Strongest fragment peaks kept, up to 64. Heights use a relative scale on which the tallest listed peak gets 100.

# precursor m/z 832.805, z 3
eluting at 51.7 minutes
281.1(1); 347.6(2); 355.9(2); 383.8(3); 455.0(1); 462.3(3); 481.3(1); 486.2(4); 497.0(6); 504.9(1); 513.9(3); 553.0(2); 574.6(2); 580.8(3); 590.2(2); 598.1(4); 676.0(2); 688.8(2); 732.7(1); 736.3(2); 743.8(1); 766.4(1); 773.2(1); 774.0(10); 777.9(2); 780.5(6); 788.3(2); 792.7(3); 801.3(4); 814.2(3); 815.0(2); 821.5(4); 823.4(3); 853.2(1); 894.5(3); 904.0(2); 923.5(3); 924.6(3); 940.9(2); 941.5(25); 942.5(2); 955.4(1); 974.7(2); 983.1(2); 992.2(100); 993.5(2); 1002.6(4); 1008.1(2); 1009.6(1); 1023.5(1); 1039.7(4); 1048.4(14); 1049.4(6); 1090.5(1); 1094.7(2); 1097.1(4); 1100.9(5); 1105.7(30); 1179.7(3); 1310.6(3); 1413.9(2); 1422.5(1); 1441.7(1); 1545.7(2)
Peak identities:
  777.9 y14++
  941.5 y17++
  992.2 y18++
  1048.4 y19++
  1105.7 y20++
  1039.7 y19-H2O++
  774.0 y21-H2O+++
  823.4 b8-H2O
Sequence: TGQNITPETLVELAKIDNIVSLK
Reliability: 0.90
Modified residues: none
Calculated mass: 2495.3847 Da
Explained intensity: 58%
Taxon: Trichococcus patagoniensis
Order taken from the database: T1-Q3, P7-T9, L10-K23

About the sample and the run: The biological material was derived from Trichococcus patagoniensis. Conditions of this sample: strain: DSM 18806T; material: cells; treatment: growth at 30 °C; extract: French press lysate, in-gel tryptic digest; fraction: gel slice c. For digestion, trypsin was used. The instrument was LTQ Orbitrap, and the fragmentation method was CID. Low-resolution MS/MS; allow 0.5 m/z on fragment masses.